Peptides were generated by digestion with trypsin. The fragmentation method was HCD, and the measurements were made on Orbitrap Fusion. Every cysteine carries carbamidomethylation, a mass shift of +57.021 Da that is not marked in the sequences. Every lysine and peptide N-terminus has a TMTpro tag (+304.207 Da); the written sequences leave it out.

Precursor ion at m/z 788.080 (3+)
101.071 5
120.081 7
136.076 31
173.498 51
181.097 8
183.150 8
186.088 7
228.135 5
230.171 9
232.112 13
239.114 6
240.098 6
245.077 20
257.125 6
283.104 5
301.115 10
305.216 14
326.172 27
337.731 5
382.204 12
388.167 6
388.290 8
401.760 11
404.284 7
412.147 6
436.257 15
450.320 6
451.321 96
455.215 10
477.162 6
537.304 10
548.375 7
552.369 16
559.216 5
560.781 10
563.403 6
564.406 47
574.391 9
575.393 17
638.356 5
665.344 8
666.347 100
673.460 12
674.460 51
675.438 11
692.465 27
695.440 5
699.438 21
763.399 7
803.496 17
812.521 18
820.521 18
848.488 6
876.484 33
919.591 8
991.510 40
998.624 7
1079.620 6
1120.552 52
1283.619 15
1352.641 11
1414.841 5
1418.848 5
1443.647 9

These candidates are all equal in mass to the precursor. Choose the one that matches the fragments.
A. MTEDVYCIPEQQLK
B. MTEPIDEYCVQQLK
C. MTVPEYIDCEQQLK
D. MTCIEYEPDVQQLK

B, namely MTEPIDEYCVQQLK. How many b and y ions match? 7 for A, 15 for B, 6 for C and 8 for D.

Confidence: 99%
Fragment assignments: [(666.347, "b3+"), (451.321, "y1+"), (1120.552, "b7+"), (564.406, "y2+"), (991.510, "b6+"), (876.484, "b5+"), (136.076, "imm(Y)"), (692.465, "y3+"), (326.172, "int. PID"), (245.077, "int. DE"), (820.521, "y4+"), (803.496, "y4-NH3+"), (436.257, "b1+"), (1283.619, "b8+"), (305.216, "whole tag"), (675.438, "y3-NH3+"), (537.304, "b2+"), (455.215, "int. EPID"), (1443.647, "b9+"), (919.591, "y5+"), (763.399, "b4+"), (848.488, "a5+"), (1079.620, "y6+"), (257.125, "int. QQ"), (388.167, "int. CVQ"), (228.135, "int. VQ"), (101.071, "imm(Q)"), (638.356, "a3+")]